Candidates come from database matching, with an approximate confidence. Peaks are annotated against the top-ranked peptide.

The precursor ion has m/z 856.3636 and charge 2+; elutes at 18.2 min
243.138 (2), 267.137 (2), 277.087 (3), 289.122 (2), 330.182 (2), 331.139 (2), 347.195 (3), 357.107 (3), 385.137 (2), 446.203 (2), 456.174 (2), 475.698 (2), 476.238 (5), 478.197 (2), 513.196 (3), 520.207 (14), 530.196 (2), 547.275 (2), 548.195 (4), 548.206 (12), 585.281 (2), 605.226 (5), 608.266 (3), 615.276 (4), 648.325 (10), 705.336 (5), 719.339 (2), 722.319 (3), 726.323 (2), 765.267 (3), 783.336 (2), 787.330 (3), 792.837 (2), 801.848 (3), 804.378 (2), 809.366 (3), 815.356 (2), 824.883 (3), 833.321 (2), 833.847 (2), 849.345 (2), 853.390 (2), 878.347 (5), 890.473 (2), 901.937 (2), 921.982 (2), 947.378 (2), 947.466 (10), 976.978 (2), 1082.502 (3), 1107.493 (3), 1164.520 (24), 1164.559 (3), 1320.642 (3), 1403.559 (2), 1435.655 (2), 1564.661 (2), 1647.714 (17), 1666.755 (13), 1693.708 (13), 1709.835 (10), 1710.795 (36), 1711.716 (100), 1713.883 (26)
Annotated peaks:
- b(2), 277.087
- y(3), 347.195
- b(4)-64, 385.137
- y(4), 476.238
- a(5), 520.207
- b(5)-18, 530.196
- y(5), 547.275
- b(5), 548.206
- b(6), 605.226
- y(6), 648.325
- b(7), 765.267
- b(8), 878.347
- y(8), 947.466
- y(9), 1107.493
- y(10), 1164.520
- y(13), 1435.655
- parent, 1711.716
Best hit: M(+15.99)EDGVGC(+57.02)LE(+57.02)TAEEAK
Est. probability: 0.75

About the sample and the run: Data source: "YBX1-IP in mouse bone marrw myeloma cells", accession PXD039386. The origin of the sample is Mus musculus. Proteins were subjected to digestion with trypsin. Precursors were fragmented using CID; instrument: Q Exactive HF.